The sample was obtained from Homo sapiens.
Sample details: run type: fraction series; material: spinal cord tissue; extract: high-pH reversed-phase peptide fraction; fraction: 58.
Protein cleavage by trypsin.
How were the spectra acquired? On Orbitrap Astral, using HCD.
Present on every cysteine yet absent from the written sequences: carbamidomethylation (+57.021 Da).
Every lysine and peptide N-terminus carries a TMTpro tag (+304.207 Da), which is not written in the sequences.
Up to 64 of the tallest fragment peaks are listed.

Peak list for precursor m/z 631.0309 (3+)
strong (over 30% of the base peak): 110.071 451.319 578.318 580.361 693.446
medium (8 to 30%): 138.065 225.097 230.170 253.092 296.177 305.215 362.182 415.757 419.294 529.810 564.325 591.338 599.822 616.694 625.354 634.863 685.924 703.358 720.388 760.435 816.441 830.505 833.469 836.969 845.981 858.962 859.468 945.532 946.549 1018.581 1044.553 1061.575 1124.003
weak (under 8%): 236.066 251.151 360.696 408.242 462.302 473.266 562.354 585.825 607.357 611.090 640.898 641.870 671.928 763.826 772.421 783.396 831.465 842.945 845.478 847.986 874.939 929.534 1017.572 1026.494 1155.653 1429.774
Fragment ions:
451.319,y1
580.361,y2
693.446,y3
830.505,y4
415.757,y4++
945.532,y5
473.266,y5++
529.810,y6++
1429.774,y9
462.302,b1
591.338,b2
296.177,b2++
720.388,b3
360.696,b3++
833.469,b4
946.549,b5
1061.575,b6
599.822,b7++
562.354,y2-H2O
641.870,y8-H2O++
703.358,b3-NH3
816.441,b4-NH3
929.534,b5-NH3
1044.553,b6-NH3
625.354,parent-NH3+++
225.097,int(DH-CO)
251.151,int(HL)
253.092,int(DH)
110.071,imm. H
305.215,whole tag
Sequence: R[+0.9840]EELLDHLEK (strong, 90%)
Molecular formula: C71[13C]14H141N17[15N]4O26 | Mass error: +0.1 ppm | Bonds covered: 9 of 9 | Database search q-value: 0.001 | Protein: Tropomodulin-1 (TMOD1, P28289) | Protein positions: 64-73 | Protein's organism: Homo sapiens | Order taken from the database: none